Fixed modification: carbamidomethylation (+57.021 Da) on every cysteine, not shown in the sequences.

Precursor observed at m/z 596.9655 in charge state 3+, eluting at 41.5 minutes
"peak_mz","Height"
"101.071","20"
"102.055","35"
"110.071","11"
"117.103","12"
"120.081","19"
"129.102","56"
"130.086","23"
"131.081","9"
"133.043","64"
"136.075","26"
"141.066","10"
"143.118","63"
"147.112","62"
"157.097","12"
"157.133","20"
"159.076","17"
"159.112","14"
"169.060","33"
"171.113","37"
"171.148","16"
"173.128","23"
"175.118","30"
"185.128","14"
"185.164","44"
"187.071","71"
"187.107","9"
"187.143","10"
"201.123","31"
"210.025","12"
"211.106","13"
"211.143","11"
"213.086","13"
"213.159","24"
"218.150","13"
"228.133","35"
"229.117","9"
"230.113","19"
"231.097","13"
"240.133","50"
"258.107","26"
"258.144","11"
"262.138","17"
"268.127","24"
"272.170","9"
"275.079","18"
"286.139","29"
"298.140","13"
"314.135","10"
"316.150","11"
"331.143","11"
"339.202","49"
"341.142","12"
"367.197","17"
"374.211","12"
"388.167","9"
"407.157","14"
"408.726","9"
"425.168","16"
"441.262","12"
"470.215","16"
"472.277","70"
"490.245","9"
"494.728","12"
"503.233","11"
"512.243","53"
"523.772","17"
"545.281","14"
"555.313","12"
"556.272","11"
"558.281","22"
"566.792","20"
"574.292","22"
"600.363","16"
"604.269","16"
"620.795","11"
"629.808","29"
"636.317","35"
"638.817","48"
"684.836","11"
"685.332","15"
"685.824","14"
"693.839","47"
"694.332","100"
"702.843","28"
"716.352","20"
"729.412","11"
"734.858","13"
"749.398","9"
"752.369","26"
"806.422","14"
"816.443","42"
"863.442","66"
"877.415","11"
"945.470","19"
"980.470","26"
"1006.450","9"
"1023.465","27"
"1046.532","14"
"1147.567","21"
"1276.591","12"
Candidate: EGVVQETTESEKPLDK
Chance of being right: 99%
Mods: none
Calculated monoisotopic mass: 1787.8789 Da
Explained intensity: 39%
Stretches of unproven order: E1-G2, T8-E9, P13-L14
What each peak is: 147.112 is y(1) | 262.138 is y(2) | 472.277 is y(4) | 600.363 is y(5) | 729.412 is y(6) | 816.443 is y(7) | 408.726 is y(7)²⁺ | 1046.532 is y(9) | 523.772 is y(9)²⁺ | 1147.567 is y(10) | 574.292 is y(10)²⁺ | 638.817 is y(11)²⁺ | 702.843 is y(12)²⁺ | 752.369 is y(13)²⁺ | 187.071 is b(2) | 286.139 is b(3) | 129.102 is y(1)-H2O | 130.086 is y(1)-NH3 | 629.808 is y(11)-H2O²⁺ | 693.839 is y(12)-H2O²⁺ | 694.332 is y(12)-NH3²⁺ | 169.060 is b(2)-H2O | 268.127 is b(3)-H2O | 367.197 is b(4)-H2O | 102.055 is a(1) | 159.076 is a(2) | 258.144 is a(3) | 101.071 is immonium Q

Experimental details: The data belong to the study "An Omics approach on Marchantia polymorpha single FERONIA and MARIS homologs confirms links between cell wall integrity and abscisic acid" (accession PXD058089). Sample: Marchantia polymorpha. The proteins underwent trypsin digestion. Acquired on Q Exactive Plus with HCD.